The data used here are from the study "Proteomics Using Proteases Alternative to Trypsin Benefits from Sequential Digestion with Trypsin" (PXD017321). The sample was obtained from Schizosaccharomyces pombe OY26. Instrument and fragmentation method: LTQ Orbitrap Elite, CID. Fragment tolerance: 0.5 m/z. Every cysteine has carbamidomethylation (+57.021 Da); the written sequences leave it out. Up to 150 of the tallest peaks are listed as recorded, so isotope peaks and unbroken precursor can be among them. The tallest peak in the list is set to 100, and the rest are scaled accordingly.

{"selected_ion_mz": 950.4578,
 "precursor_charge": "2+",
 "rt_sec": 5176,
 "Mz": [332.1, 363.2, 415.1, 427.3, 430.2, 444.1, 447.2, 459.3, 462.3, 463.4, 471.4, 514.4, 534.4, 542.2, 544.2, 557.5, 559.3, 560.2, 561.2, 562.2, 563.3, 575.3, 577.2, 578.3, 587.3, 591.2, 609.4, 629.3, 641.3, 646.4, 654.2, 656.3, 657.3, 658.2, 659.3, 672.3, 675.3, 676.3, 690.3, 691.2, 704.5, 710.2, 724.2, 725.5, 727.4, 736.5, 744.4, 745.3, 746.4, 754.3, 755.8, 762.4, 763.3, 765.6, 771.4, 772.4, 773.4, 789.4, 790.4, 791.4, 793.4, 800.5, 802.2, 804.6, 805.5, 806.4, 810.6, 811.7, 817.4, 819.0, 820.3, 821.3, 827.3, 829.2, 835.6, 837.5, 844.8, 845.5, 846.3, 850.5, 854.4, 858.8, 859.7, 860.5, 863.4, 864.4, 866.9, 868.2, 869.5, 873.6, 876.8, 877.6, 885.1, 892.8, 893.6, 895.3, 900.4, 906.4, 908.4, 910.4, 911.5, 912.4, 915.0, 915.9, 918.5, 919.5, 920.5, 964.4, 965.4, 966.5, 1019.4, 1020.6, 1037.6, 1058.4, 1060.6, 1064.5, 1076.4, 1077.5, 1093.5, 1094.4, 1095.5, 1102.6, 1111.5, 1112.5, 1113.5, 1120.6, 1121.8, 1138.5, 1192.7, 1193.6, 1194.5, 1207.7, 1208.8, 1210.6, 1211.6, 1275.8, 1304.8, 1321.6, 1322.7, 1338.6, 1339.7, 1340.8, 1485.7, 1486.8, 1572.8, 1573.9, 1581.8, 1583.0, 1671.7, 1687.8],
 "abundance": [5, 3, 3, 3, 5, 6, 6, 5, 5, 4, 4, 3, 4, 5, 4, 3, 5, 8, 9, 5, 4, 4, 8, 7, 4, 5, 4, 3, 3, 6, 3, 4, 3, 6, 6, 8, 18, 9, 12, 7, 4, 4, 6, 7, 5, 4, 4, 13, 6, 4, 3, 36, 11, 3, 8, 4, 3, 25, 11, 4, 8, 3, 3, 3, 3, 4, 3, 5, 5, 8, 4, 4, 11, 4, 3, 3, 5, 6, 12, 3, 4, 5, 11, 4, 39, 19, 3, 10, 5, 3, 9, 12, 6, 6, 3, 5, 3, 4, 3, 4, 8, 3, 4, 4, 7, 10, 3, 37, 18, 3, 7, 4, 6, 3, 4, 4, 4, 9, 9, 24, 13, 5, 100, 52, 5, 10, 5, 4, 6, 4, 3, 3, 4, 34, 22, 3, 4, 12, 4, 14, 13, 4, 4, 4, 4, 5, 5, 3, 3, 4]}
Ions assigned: 430.2 [y4-NH3] | 447.2 [y4] | 561.2 [y5] | 672.3 [b6-H2O] | 675.3 [y6] | 676.3 [y6 isotope] | 690.3 [b6] | 691.2 [b6 isotope] | 745.3 [y7-NH3] | 746.4 [y7-NH3 isotope] | 762.4 [y7] | 763.3 [y7 isotope] | 771.4 [b7-H2O] | 789.4 [b7] | 790.4 [b7 isotope] | 846.3 [y8-NH3] | 863.4 [y8] | 864.4 [y8 isotope] | 876.8 [b16++] | 918.5 [b8-H2O] | 919.5 [b8-NH3] | 920.5 [b8-NH3 isotope] | 964.4 [y9] | 965.4 [y9 isotope] | 1019.4 [b9-H2O] | 1020.6 [b9-H2O isotope] | 1093.5 [y10-H2O] | 1094.4 [y10-NH3] | 1095.5 [y10-NH3 isotope] | 1111.5 [y10] | 1112.5 [y10 isotope] | 1120.6 [b10-H2O] | 1138.5 [b10] | 1210.6 [y11] | 1211.6 [y11 isotope] | 1321.6 [b12-H2O] | 1338.6 [y12] | 1339.7 [b12] | 1340.8 [b12 isotope] | 1485.7 [y13] | 1486.8 [y13 isotope] | 1572.8 [y14] | 1573.9 [y14 isotope] | 1581.8 [b14] | 1583.0 [b14 isotope] | 1687.8 [y15]
Top candidate: IVDSFQVFTTSNNKGNE, very strong
PTMs: none | Elemental formula: C82H126N22O30 | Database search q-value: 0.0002 | Observed mass: 1898.901 Da | Order not fixed by the main ion series: I1-V2, G15-N16